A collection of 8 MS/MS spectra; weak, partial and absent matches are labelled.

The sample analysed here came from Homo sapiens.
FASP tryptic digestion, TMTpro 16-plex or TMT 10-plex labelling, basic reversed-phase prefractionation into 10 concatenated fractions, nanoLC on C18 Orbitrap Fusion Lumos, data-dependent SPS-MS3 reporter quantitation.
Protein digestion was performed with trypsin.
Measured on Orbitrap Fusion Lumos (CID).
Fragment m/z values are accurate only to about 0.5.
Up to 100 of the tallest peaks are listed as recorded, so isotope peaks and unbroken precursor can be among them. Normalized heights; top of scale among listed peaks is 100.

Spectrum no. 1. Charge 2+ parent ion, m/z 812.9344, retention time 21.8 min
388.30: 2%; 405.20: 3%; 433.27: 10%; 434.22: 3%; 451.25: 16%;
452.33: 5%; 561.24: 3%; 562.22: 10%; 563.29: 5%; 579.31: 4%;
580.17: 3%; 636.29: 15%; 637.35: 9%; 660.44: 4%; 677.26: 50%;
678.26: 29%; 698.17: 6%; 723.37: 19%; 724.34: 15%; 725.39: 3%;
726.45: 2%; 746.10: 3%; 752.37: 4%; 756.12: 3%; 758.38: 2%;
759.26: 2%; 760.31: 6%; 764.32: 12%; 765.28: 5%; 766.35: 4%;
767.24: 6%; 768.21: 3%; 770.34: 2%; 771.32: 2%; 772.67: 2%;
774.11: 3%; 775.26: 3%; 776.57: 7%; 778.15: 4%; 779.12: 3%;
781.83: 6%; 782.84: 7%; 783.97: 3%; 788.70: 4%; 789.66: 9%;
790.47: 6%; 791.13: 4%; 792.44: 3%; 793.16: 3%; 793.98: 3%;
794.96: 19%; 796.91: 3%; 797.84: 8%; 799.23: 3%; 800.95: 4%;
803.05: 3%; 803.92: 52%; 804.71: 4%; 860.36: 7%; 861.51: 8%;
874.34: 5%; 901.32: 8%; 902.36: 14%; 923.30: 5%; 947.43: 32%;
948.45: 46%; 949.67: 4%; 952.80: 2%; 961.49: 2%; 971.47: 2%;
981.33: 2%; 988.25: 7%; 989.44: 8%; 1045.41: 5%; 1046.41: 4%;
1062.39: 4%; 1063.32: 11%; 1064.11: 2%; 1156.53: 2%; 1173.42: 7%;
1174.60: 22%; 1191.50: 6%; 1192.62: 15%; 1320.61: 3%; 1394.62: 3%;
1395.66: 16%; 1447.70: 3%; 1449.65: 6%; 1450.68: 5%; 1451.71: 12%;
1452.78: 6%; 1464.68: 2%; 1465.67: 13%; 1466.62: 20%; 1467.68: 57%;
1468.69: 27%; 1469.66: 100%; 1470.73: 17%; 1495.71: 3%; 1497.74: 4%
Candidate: [TMTpro]-QEDSHSGQK[TMTpro] isolated at M+1 [confident]
PTMs: a TMTpro tag on the N-terminus and a TMTpro tag on K9
Cleavages seen: 8 of 8
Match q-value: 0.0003
Ion assignments: a1 at 405.20, b1 or y1-H2O at 433.27, y1 at 451.25, y1 iso1 at 452.33, b2 at 562.22, y2 at 579.31, y3 at 636.29, b3 at 677.26, y4 at 723.37, b4 at 764.32, b4 iso1 at 765.28, y5 at 860.36, b5 at 901.32, y6 at 947.43, b6-NH3 at 971.47, y7 at 1062.39, b8-NH3 at 1156.53, y8 at 1191.50

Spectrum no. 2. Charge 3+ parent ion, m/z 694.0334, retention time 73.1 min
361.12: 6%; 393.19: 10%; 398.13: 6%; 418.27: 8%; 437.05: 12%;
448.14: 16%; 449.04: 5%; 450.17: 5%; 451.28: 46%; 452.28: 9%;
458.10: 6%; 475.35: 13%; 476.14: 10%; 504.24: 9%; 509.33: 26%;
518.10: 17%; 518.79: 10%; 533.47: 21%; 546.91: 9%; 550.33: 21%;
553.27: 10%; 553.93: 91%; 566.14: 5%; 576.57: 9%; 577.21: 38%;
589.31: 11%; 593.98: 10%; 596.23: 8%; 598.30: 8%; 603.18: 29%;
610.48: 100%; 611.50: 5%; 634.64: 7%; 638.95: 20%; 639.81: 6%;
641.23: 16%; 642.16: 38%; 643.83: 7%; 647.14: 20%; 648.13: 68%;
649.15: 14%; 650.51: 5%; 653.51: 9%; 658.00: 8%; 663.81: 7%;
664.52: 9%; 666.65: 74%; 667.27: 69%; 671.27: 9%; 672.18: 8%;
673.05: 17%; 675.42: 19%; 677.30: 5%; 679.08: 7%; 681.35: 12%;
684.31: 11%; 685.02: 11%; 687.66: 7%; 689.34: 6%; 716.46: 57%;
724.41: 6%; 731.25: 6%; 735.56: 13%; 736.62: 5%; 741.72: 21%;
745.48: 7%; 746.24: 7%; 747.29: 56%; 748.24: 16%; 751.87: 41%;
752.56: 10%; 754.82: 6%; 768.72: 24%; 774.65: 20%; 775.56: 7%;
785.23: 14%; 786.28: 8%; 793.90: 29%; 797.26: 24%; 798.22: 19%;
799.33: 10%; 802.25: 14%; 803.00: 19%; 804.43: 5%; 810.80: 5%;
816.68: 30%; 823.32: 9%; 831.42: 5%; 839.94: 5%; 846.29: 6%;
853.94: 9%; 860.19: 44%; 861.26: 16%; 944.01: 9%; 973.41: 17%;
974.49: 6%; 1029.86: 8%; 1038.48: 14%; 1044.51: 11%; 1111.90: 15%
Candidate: [TMTpro]-EVHDSYALLVAESWR isolated at M+1 [confident]
PTMs: a TMTpro tag on the N-terminus
Cleavages seen: 10 of 14
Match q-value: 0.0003
Ion assignments: y2 at 361.12, b4^2+ at 393.19, y3 at 448.14, y3 iso1 at 449.04, b7^2+ at 553.93, y4 at 577.21, b8^2+ at 610.48, a3 at 642.16, y5 or y11^2+ at 648.13, b9^2+ at 666.65, b10^2+ at 716.46, y6 at 747.29, y6 iso1 at 748.24, b11^2+ at 751.87, b4 at 785.23, b4 iso1 at 786.28, b12^2+ at 816.68, y14^2+ at 823.32, b13^2+ or y7 at 860.19, y8 at 973.41, y8 iso1 at 974.49, y9 at 1044.51

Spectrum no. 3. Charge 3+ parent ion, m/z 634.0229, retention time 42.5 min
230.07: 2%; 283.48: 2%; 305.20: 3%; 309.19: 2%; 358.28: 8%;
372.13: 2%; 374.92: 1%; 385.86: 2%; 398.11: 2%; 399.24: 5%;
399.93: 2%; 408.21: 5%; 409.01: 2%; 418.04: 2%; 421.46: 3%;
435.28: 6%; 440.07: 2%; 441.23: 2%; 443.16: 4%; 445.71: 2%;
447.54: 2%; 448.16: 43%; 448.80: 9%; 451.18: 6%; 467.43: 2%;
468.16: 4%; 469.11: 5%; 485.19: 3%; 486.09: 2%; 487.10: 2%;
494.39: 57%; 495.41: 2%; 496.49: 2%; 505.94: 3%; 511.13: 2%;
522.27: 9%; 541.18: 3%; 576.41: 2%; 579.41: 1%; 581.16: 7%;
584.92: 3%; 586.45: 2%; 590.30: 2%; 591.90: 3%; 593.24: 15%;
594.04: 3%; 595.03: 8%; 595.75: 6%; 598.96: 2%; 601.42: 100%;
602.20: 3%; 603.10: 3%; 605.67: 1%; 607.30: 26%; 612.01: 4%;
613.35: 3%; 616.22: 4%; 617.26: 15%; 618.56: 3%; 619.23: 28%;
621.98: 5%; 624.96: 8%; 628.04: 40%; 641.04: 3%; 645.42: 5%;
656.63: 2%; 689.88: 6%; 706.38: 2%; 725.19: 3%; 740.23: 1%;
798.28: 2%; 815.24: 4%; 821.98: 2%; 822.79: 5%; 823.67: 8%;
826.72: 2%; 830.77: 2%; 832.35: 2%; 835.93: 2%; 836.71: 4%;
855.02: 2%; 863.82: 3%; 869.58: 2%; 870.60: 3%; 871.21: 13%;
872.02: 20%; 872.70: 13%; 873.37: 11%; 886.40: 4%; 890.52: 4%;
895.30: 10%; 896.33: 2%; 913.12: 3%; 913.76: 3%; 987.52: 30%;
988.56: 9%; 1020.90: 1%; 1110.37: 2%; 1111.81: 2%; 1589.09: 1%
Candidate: [TMTpro]-SRS[Phospho]PTPPSIAAK[TMTpro] [likely]; else [TMTpro]-S[Phospho]RSPTPPSIAAK[TMTpro] [unlikely]; else [TMTpro]-SRSPT[Phospho]PPSIAAK[TMTpro] [unlikely]
Positional isomers that this scan does not fully resolve.
Ion assignments for the leading candidate: b3-H3PO4^2+ at 309.19, b3^2+ at 358.28, b5-H3PO4^2+ at 408.21, y6^2+ at 445.71, b5-H2O^2+ at 448.16, y1 at 451.18, y7^2+ at 494.39, y2 at 522.27, y3 or y9^2+ at 593.24, parent-H3PO4^3+ at 601.42, b3-H3PO4 at 617.26, parent-H2O^3+ at 628.04, b10-H3PO4^2+ at 641.04, b10^2+ at 689.88, b11^2+ at 725.19, b5-H3PO4 at 815.24, y6-NH3 at 873.37, y6 at 890.52, b5-H2O at 895.30, b5-H2O iso1 at 896.33, y7 at 987.52, y7 iso1 at 988.56

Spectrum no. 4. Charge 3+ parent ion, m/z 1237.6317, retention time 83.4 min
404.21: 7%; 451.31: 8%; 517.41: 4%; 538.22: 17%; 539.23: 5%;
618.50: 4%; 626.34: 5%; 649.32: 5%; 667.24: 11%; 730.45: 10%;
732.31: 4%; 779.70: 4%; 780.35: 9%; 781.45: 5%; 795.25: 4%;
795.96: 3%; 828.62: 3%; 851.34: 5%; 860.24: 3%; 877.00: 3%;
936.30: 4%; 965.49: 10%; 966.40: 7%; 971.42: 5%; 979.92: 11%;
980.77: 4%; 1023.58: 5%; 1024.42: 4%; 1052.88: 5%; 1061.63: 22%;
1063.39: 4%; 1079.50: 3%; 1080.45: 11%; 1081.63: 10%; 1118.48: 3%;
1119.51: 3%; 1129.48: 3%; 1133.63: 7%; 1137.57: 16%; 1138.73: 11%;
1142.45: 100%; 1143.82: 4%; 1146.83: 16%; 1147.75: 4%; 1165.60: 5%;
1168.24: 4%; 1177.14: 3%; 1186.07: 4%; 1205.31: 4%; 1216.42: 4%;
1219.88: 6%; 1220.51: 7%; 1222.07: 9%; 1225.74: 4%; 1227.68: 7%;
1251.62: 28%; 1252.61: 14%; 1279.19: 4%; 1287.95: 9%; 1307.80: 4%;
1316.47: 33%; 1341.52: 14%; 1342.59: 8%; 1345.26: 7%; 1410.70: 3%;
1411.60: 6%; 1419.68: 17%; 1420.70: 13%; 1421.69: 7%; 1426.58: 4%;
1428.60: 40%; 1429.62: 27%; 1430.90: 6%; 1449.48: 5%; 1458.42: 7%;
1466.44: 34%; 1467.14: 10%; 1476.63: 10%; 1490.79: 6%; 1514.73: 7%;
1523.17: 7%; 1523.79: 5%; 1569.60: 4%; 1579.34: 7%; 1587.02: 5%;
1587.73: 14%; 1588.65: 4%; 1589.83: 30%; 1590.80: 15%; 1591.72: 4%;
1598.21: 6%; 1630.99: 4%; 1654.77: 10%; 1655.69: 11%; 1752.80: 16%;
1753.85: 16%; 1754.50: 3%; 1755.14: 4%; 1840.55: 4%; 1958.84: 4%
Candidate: [TMTpro]-VITNQYNNPAGLYSSENISNFN[Deamidated]NALESK[TMTpro] [possible]; else [TMTpro]-VITNQYNNPAGLYSSENISNFNN[Deamidated]ALESK[TMTpro] [possible]
Positional isomers that this scan does not fully resolve.
Ion assignments for the leading candidate: b1 at 404.21, y1 at 451.31, y2 at 538.22, y2 iso1 at 539.23, y3-H2O at 649.32, y3 at 667.24, b4 at 732.31, y4 at 780.35, y4 iso1 at 781.45, y5 at 851.34, y14^2+ at 936.30, y6 at 965.49, y6 iso1 at 966.40, y15^2+ at 979.92, b6 at 1023.58, b6 iso1 at 1024.42, y16^2+ at 1061.63, y7 at 1080.45, b7-H2O at 1119.51, b7 or y18-H2O^2+ at 1137.57, b18^2+ at 1142.45, y18^2+ at 1146.83, y20-NH3^2+ or y20-H2O^2+ at 1222.07, y8 at 1227.68, b8 at 1251.62, b8 iso1 at 1252.61, y21^2+ at 1287.95, b21^2+ at 1316.47, y9 at 1341.52, y9 iso1 at 1342.59, y10-H2O at 1410.70, y10-NH3 at 1411.60, b10 at 1419.68, b10 iso1 at 1420.70, y10 at 1428.60, y10 iso1 at 1429.62, b24^2+ at 1466.44, b11 at 1476.63, b26^2+ at 1587.73, b12 at 1589.83, b12 iso1 at 1590.80, y27^2+ at 1654.77, b13 at 1752.80, b13 iso1 at 1753.85, y15 at 1958.84

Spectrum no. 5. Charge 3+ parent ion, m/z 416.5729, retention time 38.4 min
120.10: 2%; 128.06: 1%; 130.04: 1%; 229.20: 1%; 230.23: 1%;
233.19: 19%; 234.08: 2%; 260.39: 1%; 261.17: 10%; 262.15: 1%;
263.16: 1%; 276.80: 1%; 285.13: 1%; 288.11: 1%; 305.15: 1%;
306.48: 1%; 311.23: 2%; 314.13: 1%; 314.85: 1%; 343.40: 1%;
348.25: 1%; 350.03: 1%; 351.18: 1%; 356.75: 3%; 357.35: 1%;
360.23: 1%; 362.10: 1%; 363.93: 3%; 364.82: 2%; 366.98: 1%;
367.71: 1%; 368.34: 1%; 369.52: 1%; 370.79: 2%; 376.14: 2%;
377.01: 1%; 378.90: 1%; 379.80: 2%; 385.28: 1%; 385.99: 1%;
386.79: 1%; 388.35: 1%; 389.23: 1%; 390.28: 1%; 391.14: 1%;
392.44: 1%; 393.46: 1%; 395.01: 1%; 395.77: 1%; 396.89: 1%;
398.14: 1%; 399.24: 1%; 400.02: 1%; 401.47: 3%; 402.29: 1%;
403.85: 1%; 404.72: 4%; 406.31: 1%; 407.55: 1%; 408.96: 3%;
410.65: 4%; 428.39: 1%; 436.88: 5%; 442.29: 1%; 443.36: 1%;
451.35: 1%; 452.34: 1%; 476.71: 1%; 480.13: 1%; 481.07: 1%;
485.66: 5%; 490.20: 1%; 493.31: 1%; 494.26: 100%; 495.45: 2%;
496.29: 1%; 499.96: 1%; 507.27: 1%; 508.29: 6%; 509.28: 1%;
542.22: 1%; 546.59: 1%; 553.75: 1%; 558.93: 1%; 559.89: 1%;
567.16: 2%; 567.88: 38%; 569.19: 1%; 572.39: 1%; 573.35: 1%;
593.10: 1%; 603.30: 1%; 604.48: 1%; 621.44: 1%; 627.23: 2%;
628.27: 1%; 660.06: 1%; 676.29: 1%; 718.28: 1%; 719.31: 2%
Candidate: LFDNHLGK[TMTpro] [confident]
PTMs: a TMTpro tag on K8
Error: -2.1 ppm
Cleavages seen: 5 of 7
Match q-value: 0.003
Ion assignments: a2 at 233.19, b2 at 261.17, y3^2+ at 311.23, parent-H2O^3+ at 410.65, y5^2+ at 436.88, y6^2+ at 494.26, y2 at 508.29, y2 iso1 at 509.28, y7^2+ at 567.88, b5 at 627.23, b5 iso1 at 628.27

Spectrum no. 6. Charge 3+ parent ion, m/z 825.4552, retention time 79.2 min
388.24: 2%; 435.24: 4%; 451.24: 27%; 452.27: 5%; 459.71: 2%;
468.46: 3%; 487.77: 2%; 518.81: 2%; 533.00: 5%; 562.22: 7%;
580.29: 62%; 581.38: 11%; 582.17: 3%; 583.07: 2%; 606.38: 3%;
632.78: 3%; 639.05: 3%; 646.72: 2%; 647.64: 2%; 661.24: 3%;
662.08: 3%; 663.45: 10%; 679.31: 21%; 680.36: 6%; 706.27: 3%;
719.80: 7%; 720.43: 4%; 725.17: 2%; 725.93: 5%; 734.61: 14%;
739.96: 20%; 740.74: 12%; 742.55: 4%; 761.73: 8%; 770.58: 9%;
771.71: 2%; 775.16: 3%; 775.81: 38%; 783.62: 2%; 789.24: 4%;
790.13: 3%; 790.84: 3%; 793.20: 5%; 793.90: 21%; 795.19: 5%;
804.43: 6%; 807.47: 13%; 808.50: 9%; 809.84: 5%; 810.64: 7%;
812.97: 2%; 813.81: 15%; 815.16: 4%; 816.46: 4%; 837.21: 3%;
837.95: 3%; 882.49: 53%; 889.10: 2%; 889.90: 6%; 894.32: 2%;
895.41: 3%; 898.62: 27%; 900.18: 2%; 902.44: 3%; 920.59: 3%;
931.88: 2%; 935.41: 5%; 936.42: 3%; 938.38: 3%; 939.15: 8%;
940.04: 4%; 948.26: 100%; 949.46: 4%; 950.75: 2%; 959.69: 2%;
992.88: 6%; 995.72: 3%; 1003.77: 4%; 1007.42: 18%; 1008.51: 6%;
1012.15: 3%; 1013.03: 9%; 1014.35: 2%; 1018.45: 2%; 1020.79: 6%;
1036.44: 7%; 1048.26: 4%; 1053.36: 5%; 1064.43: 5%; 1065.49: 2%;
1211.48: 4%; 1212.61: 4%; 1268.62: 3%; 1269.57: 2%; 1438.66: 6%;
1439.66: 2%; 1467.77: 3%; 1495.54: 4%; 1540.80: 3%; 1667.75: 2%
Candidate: no peptide assigned

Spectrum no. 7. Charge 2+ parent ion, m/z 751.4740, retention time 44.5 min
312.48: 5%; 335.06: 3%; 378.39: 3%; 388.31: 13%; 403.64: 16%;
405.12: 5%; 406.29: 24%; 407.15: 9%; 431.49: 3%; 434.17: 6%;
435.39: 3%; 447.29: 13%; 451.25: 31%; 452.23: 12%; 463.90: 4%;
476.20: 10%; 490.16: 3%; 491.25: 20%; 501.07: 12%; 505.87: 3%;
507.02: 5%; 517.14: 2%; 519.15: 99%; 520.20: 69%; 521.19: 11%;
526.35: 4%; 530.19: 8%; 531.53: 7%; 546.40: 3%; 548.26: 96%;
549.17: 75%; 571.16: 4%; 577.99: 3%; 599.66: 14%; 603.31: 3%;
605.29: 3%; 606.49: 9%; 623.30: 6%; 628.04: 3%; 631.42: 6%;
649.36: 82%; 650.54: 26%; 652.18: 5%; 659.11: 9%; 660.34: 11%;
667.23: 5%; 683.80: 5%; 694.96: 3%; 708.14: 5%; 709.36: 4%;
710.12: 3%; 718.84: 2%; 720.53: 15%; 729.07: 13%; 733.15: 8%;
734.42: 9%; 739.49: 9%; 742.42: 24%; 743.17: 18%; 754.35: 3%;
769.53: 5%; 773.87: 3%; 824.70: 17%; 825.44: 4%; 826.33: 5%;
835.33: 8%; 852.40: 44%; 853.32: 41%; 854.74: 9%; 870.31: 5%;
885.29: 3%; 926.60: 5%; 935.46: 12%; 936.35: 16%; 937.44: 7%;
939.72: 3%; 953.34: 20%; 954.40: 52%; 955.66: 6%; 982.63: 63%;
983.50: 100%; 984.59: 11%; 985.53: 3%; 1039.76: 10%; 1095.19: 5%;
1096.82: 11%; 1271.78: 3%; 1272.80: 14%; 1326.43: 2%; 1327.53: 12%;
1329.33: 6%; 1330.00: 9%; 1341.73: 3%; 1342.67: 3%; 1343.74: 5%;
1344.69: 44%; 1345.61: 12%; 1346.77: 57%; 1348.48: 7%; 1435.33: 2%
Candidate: [TMTpro]-TLPHVTPK[TMTpro] isolated at M+1 [confident]
PTMs: a TMTpro tag on the N-terminus and a TMTpro tag on K8
Cleavages seen: 5 of 7
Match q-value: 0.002
Ion assignments: b1 at 406.29, b1 iso1 at 407.15, y1 at 451.25, y1 iso1 at 452.23, a2 at 491.25, b2-H2O at 501.07, b2 at 519.15, y2-H2O at 530.19, y2 at 548.26, y3-H2O at 631.42, y3 at 649.36, y3 iso1 at 650.54, b5 at 852.40, b6-H2O at 935.46, b6 at 953.34, y6 at 982.63

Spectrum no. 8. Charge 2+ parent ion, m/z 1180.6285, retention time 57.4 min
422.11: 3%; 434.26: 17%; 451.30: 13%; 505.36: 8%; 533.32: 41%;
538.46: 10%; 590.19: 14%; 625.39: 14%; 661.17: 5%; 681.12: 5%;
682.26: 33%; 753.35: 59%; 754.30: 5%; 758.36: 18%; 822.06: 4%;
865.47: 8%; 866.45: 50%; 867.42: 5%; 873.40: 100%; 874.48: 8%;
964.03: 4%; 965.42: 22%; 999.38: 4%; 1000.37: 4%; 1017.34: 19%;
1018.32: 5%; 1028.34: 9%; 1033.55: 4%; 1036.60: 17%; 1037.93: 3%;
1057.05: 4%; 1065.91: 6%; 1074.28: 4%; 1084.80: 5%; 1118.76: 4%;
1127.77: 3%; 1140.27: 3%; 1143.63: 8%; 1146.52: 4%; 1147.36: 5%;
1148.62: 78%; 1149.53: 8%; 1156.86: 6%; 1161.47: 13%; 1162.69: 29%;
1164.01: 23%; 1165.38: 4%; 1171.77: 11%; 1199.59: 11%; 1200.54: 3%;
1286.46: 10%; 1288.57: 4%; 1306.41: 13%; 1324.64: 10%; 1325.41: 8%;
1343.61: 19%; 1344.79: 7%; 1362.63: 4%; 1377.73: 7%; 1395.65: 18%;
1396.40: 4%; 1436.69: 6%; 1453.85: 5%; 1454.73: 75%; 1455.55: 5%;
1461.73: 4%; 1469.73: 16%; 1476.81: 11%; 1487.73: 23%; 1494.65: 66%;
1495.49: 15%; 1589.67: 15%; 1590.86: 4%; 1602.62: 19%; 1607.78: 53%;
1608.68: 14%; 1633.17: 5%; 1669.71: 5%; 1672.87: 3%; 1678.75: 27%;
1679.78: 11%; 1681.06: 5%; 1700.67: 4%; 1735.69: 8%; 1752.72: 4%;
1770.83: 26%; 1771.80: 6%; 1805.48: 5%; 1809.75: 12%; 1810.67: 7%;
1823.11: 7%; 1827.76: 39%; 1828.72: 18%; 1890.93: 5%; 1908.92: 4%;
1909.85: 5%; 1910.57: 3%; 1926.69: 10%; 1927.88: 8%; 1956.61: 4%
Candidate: unidentified